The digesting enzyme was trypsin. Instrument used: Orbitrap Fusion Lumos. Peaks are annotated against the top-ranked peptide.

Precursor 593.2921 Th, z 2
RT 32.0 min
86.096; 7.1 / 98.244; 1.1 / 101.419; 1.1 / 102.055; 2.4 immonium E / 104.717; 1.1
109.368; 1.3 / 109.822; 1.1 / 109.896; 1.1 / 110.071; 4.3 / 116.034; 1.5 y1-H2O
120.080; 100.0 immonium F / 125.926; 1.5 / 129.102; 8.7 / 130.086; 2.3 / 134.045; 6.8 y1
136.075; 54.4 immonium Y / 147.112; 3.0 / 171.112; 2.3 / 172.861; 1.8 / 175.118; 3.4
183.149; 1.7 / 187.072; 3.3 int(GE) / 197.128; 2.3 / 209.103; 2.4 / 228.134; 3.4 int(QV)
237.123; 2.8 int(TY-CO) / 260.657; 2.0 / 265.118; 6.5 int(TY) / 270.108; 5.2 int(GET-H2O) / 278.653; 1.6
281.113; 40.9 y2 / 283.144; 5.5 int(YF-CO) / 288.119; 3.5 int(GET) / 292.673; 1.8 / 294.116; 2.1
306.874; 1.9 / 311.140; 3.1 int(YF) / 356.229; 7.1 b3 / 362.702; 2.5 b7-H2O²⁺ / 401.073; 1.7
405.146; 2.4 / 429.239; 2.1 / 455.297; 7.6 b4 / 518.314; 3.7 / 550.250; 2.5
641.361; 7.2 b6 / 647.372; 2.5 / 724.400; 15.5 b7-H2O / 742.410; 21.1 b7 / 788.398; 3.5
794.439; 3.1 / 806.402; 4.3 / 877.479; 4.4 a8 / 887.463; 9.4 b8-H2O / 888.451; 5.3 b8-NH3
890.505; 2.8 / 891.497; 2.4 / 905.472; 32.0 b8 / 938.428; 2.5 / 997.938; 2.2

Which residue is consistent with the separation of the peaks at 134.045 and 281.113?
The match is phenylalanine (F): gap 147.068, residue mass 147.068.

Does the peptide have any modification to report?
Nope.

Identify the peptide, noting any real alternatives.
KQVVGETYFD - 0.99

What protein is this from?
Beta-galactosidase (CTM59_04480, A0A1P8JML9), residues 219 to 228; the same sequence is also encoded elsewhere (other genes: 22).

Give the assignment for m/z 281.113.
m/z 281.113 represents y2, namely the last 2 residues (FD), charge 1+.

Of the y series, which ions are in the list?
y1 and y2.